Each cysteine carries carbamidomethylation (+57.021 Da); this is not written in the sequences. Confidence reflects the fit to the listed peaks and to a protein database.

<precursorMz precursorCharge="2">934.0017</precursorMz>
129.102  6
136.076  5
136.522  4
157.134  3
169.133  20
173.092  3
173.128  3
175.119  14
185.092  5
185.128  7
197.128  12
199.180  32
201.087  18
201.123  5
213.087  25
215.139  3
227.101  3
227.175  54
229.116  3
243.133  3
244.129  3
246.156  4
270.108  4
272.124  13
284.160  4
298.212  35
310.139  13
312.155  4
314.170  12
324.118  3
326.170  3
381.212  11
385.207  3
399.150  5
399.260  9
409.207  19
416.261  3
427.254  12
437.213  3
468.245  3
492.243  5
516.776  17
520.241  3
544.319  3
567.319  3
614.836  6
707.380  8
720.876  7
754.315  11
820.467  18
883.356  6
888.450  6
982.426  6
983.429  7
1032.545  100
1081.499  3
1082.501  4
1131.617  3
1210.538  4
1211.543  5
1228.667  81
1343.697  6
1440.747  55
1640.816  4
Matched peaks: 175.12 (y1+ +R); 246.16 (y2+ +A); 416.26 (y4+ +AV); 544.32 (y5+ +Q); 707.38 (y6+ +Y); 820.47 (y7+ +I); 468.25 (y8++ +D); 1032.55 (y9+ +P); 516.78 (y9++); 1131.62 (y10+ +V); 1228.67 (y11+ +P); 614.84 (y11++); 1343.70 (y12+ +D); 1440.75 (y13+ +P); 720.88 (y13++); 1640.82 (y15+ +AE); 227.18 (b2+ +LL); 298.21 (b3+ +A); 427.25 (b4+ +E); 199.18 (a2+); 399.26 (a4+); 157.13 (int. LA-CO); 169.13 (int. PV-CO); 173.09 (int. AE-CO); 185.09 (int. PD-CO); 185.13 (int. LA); 197.13 (int. PV); 201.09 (int. AE); 201.12 (int. DI-CO); 213.09 (int. PD); 227.10 (int. EP); 229.12 (int. DI); 310.14 (int. PDP); 312.16 (int. DPV); 314.17 (int. LAE); 326.17 (int. PDI); 409.21 (int. PDPV); 520.24 (int. DIYQ); 136.08 (Imm-Y)
Candidate sequences:
- LLAEPDPVPDIYQAVAR (prob. 99%)
Modified residues: none; Chemical formula: C85H135N21O26; Monoisotopic mass: 1865.9887 Da; Matched intensity: 83%; Observed mass: 1865.989 Da

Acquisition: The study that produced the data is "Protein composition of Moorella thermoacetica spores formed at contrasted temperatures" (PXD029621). This sample is of Moorella thermoacetica ATCC 39073 origin. Recorded for this sample: strain: ATCC 39073; material: spores; treatment: sporulation at 55 °C; medium: meat liver agar; extract: total spore protein extract. The proteins underwent trypsin digestion. The peptide ions were fragmented by HCD; the mass spectrometer was Exactive Plus.